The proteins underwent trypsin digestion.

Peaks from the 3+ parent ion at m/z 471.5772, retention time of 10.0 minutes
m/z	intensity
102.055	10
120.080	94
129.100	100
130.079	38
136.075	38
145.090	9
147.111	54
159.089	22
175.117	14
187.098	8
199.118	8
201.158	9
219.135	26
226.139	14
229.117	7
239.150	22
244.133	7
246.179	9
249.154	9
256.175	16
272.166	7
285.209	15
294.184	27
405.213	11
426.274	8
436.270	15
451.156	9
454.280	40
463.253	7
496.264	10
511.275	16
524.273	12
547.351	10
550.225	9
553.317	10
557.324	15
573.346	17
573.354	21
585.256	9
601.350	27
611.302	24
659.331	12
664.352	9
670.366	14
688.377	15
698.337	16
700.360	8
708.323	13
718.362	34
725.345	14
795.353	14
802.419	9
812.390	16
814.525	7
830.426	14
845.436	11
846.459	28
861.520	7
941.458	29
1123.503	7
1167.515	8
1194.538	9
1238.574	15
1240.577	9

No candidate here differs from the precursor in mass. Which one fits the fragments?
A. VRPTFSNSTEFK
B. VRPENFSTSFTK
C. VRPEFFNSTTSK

A, peptide VRPTFSNSTEFK. Matching b and y ions: 11 for A, 3 for B and 2 for C.

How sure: 99%
Assignments: imm. E (102.055), b2-NH3 2+ (120.080), y1-H2O (129.100), y1 (147.111), b2-NH3 (239.150), b2 (256.175), y2 (294.184), y3-H2O (405.213), b4-H2O (436.270), b4 (454.280), y4 (524.273), a5 (573.354), b5 (601.350), y5 (611.302), b6-H2O (670.366), b6 (688.377), y6-NH3 (708.323), y6 (725.345), y7-NH3 (795.353), b7 (802.419), y7 (812.390)